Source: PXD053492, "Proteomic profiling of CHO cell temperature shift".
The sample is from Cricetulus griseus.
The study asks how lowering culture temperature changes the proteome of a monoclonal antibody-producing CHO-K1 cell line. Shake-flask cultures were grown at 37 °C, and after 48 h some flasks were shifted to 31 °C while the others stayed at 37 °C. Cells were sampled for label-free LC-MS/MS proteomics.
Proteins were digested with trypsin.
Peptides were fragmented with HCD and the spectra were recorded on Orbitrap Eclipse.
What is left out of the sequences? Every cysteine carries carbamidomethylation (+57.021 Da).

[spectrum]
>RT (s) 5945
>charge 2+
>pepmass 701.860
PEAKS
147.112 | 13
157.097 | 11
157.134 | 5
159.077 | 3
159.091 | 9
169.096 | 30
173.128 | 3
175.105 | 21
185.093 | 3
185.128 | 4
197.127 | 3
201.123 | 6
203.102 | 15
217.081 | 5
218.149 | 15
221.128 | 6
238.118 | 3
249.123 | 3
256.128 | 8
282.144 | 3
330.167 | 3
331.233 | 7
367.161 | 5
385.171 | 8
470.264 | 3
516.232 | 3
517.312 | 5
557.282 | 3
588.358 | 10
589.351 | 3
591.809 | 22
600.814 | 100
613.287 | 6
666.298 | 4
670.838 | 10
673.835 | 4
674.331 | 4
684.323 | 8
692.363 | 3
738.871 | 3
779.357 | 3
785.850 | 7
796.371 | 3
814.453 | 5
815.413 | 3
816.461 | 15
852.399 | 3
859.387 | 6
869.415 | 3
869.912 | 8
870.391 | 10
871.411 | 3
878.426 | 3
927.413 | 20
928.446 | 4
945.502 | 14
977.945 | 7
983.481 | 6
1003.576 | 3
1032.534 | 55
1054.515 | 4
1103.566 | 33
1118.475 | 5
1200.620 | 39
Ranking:
- TTPASELDAWLAK [almost certain, 99%]
Molecular formula: C63H99N15O21
Monoisotopic mass: 1401.7140 Da
Share of listed intensity explained: 69%
Bonds covered: 9 of 12
Order not fixed by the main ion series: L7-A9
Assigned peaks: 147.112 y1+ +K, 218.149 y2+ +A, 331.233 y3+ +L, 517.312 y4+ +W, 816.461 y7+ +LDA, 945.502 y8+ +E, 1032.534 y9+ +S, 1103.566 y10+ +A, 1200.620 y11+ +P, 600.814 y11++, 203.102 b2+ +TT, 201.123 y2-NH3+, 591.809 y11-H2O++, 185.093 b2-H2O+, 282.144 b3-H2O+, 175.105 a2+, 157.134 internal LA-CO, 159.077 internal AS, 169.096 internal PA, 185.128 internal LA, 217.081 internal SE, 238.118 internal PAS-H2O, 256.128 internal PAS, 330.167 internal SEL, 385.171 internal PASE, 159.091 Imm-W